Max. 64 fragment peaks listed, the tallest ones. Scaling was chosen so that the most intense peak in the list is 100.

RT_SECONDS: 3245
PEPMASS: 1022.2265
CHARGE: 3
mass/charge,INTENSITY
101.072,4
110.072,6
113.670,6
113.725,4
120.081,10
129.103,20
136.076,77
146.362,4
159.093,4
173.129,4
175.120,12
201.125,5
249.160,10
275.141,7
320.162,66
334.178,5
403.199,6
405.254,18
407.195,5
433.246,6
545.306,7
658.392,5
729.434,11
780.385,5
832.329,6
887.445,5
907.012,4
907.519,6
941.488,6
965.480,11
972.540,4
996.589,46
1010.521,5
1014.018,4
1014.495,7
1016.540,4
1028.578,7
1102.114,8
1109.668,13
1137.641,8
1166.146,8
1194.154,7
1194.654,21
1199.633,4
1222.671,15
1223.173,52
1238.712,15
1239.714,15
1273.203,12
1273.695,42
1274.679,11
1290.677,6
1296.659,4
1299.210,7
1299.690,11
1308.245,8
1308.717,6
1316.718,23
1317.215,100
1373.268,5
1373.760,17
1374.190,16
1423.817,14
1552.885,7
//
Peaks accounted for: 1317.215 [b26++], 136.076 [immonium Y], 320.162 [b3], 996.589 [y9], 1316.718 [y25++], 129.103 [a2], 405.254 [a4], 1222.671 [y23++], 1239.714 [y11 iso1], 1238.712 [y11], 1423.817 [y13], 1109.668 [y10], 1273.203 [y24++], 175.120 [y1], 729.434 [y6], 120.081 [immonium F], 545.306 [y4], 1552.885 [y14], 1194.154 [y22++], 1308.717 [b26-NH3++], 433.246 [b4], 907.519 [y16++ iso1], 334.178 [int GYI], 201.125 [int IS], 658.392 [y5], 1373.268 [y26++], 101.072 [immonium Q], 1016.540 [prec-NH3+++], 173.129 [int IS-CO], 907.012 [y16++]
Sequence: VGYISTGGGAFLEFLEGKELPAVAILQER [confident]
Calculated monoisotopic mass: 3063.6281 Da
Error: +9.6 ppm
Explained intensity: 62%
Protein: Phosphoglycerate kinase (pgk, P62412)
Species: Nitratidesulfovibrio vulgaris
Neutral mass: 3063.658 Da
Order not shown by the fragments: V1-Y3, G8-E13, F14-L15, G17-K18, P21-V23, Q27-E28

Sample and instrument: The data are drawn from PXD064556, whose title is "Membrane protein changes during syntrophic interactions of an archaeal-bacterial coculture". Species listed for the study: Nitratidesulfovibrio vulgaris str. Hildenborough and Methanococcus maripaludis S2. Experimental condition: material: whole cells; medium: CCMA medium, anaerobic, 37 °C; time: stationary phase. Proteolysis: trypsin. The peptide ions were fragmented by HCD; the mass spectrometer was Orbitrap Exploris 480.